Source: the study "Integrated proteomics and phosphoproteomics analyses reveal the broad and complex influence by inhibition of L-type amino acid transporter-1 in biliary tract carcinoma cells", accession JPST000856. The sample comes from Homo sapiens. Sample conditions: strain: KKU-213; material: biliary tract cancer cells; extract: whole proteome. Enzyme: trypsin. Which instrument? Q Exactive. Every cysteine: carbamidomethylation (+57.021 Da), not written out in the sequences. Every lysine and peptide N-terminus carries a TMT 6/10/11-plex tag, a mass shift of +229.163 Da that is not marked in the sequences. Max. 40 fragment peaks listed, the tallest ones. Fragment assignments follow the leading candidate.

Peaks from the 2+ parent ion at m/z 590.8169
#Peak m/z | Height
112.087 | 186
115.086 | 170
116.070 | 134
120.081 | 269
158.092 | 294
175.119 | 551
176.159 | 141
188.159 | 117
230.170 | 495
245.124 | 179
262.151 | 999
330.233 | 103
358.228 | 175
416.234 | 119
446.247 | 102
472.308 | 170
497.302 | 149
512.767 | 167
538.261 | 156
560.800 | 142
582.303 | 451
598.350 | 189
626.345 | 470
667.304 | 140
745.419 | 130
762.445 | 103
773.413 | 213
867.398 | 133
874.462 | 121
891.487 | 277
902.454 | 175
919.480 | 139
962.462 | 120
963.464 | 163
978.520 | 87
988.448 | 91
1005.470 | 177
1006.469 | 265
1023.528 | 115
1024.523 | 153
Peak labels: 175.12 y1 +R, 262.15 y2 +S, 538.26 y4 +FE, 667.30 y5 +E, 358.23 b1 +Q, 919.48 b5, 158.09 y1-NH3, 245.12 y2-NH3, 497.30 b2-NH3, 626.35 b3-NH3, 773.41 b4-NH3, 902.45 b5-NH3, 330.23 a1, 891.49 a5, 582.30 precursor-NH3++, 112.09 imm(R-NH3), 120.08 imm(F), 230.17 intact tag
Shortlist: {"QREFESR": "very strong"}
Molecular formula: C47[13C]4H82N15[15N]O16 | Calculated monoisotopic mass: 1179.6199 Da | Share of listed intensity explained: 64% | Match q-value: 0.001 | Source protein: Prelamin-A/C (LMNA, P02545) | Residues: 234-240 | Protein's organism: Homo sapiens | Observed mass: 1179.619 Da | Residues the ladder does not order: F4-E5